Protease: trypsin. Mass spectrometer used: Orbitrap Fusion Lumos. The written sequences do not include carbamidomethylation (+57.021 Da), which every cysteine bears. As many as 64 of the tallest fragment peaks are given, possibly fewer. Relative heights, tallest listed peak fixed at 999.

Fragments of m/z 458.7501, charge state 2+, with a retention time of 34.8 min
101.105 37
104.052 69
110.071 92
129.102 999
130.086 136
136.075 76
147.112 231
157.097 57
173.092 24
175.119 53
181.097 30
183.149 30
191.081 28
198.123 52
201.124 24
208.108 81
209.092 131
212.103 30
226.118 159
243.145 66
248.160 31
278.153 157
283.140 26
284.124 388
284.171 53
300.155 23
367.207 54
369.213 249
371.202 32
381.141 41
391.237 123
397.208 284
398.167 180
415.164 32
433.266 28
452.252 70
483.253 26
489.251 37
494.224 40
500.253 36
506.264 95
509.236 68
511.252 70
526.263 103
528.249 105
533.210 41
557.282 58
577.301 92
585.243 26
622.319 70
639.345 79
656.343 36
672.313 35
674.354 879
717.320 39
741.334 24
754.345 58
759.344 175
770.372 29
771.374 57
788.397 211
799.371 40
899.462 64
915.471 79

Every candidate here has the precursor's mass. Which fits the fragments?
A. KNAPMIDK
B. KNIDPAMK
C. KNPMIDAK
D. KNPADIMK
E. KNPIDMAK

Option D. Matched b and y ion counts: 6 for A, 7 for B, 6 for C, 10 for D and 6 for E.

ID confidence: confident, 99%
Annotated peaks: {"imm(M)": 104.052, "y1-H2O": 129.102, "y1-NH3": 130.086, "y1": 147.112, "b2-NH3": 226.118, "b2": 243.145, "y2": 278.153, "NPA internal": 283.140, "PAD internal": 284.124, "ADI internal": 300.155, "y3": 391.237, "PADI internal": 397.208, "NPAD internal": 398.167, "y4": 506.264, "b5-NH3": 509.236, "b5": 526.263, "PADIM internal": 528.249, "y5": 577.301, "b6-NH3": 622.319, "b6": 639.345, "y6-H2O": 656.343, "y6": 674.354, "y7-NH3": 771.374, "y7": 788.397}